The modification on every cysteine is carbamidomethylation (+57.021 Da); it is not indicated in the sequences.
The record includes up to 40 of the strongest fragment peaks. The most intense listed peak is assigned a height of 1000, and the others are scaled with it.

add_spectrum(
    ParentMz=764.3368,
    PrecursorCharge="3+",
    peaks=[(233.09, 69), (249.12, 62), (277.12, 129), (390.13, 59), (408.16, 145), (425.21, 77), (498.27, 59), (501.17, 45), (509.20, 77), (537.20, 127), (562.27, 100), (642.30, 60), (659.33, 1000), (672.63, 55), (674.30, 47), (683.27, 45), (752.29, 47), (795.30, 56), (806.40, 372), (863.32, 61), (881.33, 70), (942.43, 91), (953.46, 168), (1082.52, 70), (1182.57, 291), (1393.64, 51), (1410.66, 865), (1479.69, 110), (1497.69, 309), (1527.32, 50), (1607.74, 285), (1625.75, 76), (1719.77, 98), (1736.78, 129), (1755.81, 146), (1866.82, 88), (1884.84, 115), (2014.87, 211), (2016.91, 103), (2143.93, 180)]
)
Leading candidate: FEMEEQSPMTQFFPHYSR
Estimated probability: 99%
Modifications: none
Elemental formula: C103H143N25O31S2
Monoisotopic mass: 2289.9823 Da
Bonds covered: 13 of 17
Precursor neutral mass: 2289.989 Da
Marked peaks:
y3: 425.21
y4: 562.27
y5: 659.33
y6: 806.40
y7: 953.46
y9: 1182.57
y11: 1410.66
y12: 1497.69
y13: 1625.75
y15++: 942.43
y16: 2014.87
y17: 2143.93
b2: 277.12
b3: 408.16
b4: 537.20
b7: 881.33
y5-NH3: 642.30
y11-NH3: 1393.64
y12-H2O: 1479.69
y13-H2O: 1607.74
y14-H2O: 1736.78
y15-NH3: 1866.82
b7-H2O: 863.32
a2: 249.12
a4: 509.20
internal MT: 233.09

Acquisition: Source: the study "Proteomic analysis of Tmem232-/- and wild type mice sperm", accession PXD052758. The sample was sourced from Mus musculus. Sample details: material: sperm from caudal epididymis; time: 8 weeks old; multiplexed genotypes: Tmem232 knockout and wild type. Digestion protease: trypsin. The instrument used was timsTOF Pro. Where isotope peaks gave a fragment's charge, it was converted to its singly charged m/z.